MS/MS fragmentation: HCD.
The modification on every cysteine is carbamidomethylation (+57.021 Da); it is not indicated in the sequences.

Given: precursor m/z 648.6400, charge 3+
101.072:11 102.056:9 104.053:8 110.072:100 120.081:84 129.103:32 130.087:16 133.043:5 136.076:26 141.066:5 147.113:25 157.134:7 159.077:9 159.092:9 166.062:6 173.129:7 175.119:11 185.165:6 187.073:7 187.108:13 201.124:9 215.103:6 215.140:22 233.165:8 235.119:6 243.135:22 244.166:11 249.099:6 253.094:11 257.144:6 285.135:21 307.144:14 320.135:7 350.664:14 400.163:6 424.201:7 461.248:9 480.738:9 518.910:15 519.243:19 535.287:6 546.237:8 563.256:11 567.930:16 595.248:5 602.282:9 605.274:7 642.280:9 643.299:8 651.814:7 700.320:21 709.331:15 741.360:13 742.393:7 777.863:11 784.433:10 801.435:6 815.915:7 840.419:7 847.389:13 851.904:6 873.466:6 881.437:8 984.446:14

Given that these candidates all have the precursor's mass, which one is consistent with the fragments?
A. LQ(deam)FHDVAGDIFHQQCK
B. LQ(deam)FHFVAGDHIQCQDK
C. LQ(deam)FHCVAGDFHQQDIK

A, namely LQ(deam)FHDVAGDIFHQQCK. Matched b and y ions per candidate: 16 for A, 4 for B and 4 for C.

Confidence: very strong, 99%
Ion assignments: 147.11 (y(1)), 307.14 (y(2)), 563.26 (y(4)), 700.32 (y(5)), 350.66 (y(5)++), 847.39 (y(6)), 424.20 (y(6)++), 480.74 (y(7)++), 602.28 (y(10)++), 651.81 (y(11)++), 709.33 (y(12)++), 777.86 (y(13)++), 518.91 (y(13)+++), 567.93 (y(14)+++), 243.14 (b(2)), 642.28 (b(5)), 741.36 (b(6)), 984.45 (b(9)), 129.10 (y(1)-H2O), 130.09 (y(1)-NH3), 546.24 (y(4)-NH3), 643.30 (y(11)-NH3++), 215.14 (a(2)), 187.11 (internal-DV-CO), 215.10 (internal-DV), 253.09 (internal-HD), 285.14 (internal-FH), 400.16 (internal-FHD), 101.07 (immonium Q), 110.07 (immonium H), 120.08 (immonium F), 133.04 (immonium C(cam)), 519.24 (y(13)+++ M+1)